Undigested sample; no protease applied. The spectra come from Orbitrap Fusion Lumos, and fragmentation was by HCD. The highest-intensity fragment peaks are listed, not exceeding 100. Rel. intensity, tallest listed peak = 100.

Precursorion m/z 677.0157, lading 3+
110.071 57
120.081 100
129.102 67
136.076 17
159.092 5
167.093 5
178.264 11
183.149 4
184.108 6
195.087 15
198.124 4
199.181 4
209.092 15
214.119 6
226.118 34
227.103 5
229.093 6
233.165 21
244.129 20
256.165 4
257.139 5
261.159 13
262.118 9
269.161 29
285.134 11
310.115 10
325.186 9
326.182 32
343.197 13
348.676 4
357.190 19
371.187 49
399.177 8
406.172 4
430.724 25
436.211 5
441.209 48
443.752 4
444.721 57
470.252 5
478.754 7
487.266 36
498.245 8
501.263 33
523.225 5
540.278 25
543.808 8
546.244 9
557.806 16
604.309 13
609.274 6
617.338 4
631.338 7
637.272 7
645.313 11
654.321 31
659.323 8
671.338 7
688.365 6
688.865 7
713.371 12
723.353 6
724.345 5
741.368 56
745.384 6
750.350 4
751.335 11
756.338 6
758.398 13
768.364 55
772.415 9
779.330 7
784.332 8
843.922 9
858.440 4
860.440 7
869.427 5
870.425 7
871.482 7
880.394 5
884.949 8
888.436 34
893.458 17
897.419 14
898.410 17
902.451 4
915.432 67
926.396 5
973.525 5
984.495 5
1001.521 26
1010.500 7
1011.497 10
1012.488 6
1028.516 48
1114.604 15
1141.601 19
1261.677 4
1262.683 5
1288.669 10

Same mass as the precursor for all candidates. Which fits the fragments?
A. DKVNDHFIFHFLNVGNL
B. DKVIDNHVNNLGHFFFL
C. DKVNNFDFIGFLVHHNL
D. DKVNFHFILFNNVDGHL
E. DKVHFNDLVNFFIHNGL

D, which is DKVNFHFILFNNVDGHL.

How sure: 99%
Identified fragments:
110.07: imm. H
120.08: imm. F
167.09: GH-CO internal
195.09: GH internal
214.12: VN internal
226.12: b2-H2O
227.10: b2-NH3
229.09: NN internal
233.17: FI-CO internal
244.13: b2
257.14: FH-CO internal
261.16: FI internal
262.12: NF internal
269.16: y2
285.13: FH internal
310.12: DGH internal
325.19: b3-H2O
326.18: y3
343.20: b3
371.19: b6++
399.18: NFH internal
436.21: b7-NH3++
441.21: y4
444.72: b7++
498.25: VNFH internal
501.26: b8++
540.28: y5
546.24: NFHF internal
557.81: b9++
604.31: b5
631.34: b10++
654.32: y6
671.34: prec-NH3+++
688.37: b11++
688.87: b11++ M+1
713.37: y12++
723.35: b6-H2O
724.35: b6-NH3
741.37: b6
745.38: b12++
750.35: y7-H2O
751.34: y7-NH3
768.36: y7
843.92: y14++
860.44: a7
870.43: b7-H2O
884.95: y15-NH3++
888.44: b7
893.46: y15++
897.42: y8-H2O
898.41: y8-NH3
915.43: y8
973.53: a8
984.50: b8-NH3
1001.52: b8
1010.50: y9-H2O
1011.50: y9-NH3
1028.52: y9
1114.60: b9
1141.60: y10
1261.68: b10
1262.68: b10 M+1
1288.67: y11